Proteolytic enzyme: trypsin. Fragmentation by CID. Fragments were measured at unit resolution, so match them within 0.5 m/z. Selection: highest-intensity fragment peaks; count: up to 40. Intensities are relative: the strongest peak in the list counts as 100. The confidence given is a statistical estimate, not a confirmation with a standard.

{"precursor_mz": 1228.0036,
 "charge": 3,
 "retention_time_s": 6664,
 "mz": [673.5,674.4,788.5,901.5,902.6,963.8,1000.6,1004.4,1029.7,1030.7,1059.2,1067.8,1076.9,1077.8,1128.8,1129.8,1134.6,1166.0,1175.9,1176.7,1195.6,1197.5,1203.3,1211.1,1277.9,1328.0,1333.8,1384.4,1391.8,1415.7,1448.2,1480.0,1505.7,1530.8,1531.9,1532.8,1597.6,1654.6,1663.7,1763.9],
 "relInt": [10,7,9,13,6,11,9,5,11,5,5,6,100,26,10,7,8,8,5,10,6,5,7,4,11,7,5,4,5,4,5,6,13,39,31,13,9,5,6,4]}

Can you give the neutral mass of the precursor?
3680.989 Da; that is (m/z − 1.00728) times 3.

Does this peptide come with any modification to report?
Yes, the peptide has a TMT 6/10/11-plex tag on the N-terminus, a TMT 6/10/11-plex tag on K15 and a TMT 6/10/11-plex tag on K27.

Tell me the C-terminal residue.
Lysine, written K.

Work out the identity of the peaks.
673.5 (y4), 788.5 (y5 +D), 1029.7 (y7 +IQ), 1128.8 (y8 +V), 963.8 (y13^2), 1076.9 (y15^2 +PE), 1134.6 (y16^2 +D), 901.5 (b6), 1000.6 (b7 +V), 1415.7 (b11), 1530.8 (b12 +D), 1166.0 (b17^2), 1505.7 (b23^2), 1597.6 (b25^2 +IA), 1067.8 (y15-H2O^2), 1277.9 (y19^2 or b19^2), 902.6 (b6 iso1), 1030.7 (y7 iso1), 1129.8 (y8 iso1), 1531.9 (b12 iso1)

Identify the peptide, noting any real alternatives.
(+229.16)-EMGQLIVQSAEDPEK(+229.16)SESHVIQDIALK(+229.16) (prob. 99%)

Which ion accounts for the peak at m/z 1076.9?
The m/z 1076.9 peak is y15^2, meaning the last 15 residues (PEKSESHVIQDIALK), charge 2+.

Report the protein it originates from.
DENN domain-containing protein 10 (DENND10, Q8TCE6), residues 278 to 304.

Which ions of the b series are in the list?
b6, b7, b11, b12, b17, b23 and b25.